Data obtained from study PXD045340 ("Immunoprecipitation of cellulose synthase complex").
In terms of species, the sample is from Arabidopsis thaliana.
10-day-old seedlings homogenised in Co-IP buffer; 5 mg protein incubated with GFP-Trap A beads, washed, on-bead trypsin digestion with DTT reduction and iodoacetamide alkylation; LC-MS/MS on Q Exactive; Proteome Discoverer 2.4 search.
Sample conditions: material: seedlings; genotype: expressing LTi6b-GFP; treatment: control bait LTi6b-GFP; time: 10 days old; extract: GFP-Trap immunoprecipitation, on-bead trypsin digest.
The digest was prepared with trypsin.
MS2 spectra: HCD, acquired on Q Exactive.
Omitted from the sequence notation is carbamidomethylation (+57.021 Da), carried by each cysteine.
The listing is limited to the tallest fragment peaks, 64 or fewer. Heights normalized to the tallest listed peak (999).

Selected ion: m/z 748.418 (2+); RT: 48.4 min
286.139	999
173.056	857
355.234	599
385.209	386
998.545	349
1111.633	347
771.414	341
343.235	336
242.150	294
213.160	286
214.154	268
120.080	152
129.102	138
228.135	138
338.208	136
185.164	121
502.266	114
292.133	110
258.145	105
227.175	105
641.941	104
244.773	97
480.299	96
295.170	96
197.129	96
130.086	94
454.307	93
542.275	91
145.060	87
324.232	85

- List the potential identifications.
  (+43.01)-ELVLNLGFSHPVK - highly likely, 90%

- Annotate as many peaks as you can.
  120.080 (immonium F), 129.102 (y1-H2O), 130.086 (y1-NH3), 145.060 (a1), 173.056 (b1), 185.164 (internal LV-CO), 197.129 (internal PV), 213.160 (internal LV), 228.135 (internal LN), 258.145 (a2), 286.139 (b2), 343.235 (y3), 385.209 (b3), 480.299 (y4), 771.414 (y7), 998.545 (y9), 1111.633 (y10)

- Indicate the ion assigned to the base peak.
  That's b2 at m/z 286.139, in other words the first 2 residues (EL), charge 1+.